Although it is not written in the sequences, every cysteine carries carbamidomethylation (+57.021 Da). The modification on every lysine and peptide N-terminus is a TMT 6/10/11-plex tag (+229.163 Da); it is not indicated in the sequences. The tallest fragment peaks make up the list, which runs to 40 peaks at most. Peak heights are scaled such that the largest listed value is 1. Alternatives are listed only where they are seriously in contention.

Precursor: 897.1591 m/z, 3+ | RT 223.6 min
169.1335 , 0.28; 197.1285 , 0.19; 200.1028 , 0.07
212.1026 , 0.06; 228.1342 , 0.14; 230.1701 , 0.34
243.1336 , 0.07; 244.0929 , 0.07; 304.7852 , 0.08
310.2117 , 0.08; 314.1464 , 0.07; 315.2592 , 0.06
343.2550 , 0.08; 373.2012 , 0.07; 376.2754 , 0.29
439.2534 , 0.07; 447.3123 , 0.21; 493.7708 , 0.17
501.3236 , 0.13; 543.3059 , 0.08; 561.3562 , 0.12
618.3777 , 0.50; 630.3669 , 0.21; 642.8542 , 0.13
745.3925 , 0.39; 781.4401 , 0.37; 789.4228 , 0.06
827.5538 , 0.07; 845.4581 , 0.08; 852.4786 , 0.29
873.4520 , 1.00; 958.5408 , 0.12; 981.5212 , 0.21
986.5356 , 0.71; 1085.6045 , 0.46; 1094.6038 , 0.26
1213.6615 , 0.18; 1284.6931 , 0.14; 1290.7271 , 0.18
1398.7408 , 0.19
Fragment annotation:
m/z 376.2754: y1
m/z 447.3123: y2
m/z 561.3562: y3
m/z 618.3777: y4
m/z 781.4401: y5
m/z 852.4786: y6
m/z 981.5212: y7
m/z 1094.6038: y8
m/z 1290.7271: y10
m/z 501.3236: b3
m/z 630.3669: b4
m/z 745.3925: b5
m/z 873.4520: b6
m/z 986.5356: b7
m/z 1085.6045: b8
m/z 1213.6615: b9
m/z 1284.6931: b10
m/z 1398.7408: b11
m/z 845.4581: a6
m/z 958.5408: a7
m/z 169.1335: internal PV-CO
m/z 197.1285: internal PV
m/z 200.1028: internal QA
m/z 212.1026: internal NP
m/z 228.1342: internal VQ
m/z 243.1336: internal LE
m/z 244.0929: internal DQ
m/z 310.2117: internal PVL
m/z 314.1464: internal QAN
m/z 439.2534: internal PVLE
m/z 230.1701: whole tag
Best candidate: GTLEDQIVQANPVLEAYGNAK as its M+1 isotope
Probability: 99%
Explained intensity: 90% | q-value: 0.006 | Measured neutral mass: 2688.455 Da (M+1 peak)

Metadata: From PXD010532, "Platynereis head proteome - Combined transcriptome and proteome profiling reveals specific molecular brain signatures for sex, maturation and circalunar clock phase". The material is from Platynereis dumerilii. Experimental condition: material: head; time: immature; mixed in run: new moon and free-running full moon, immature heads. The protease here was trypsin. The instrument in this experiment was Q Exactive; ions were fragmented by HCD.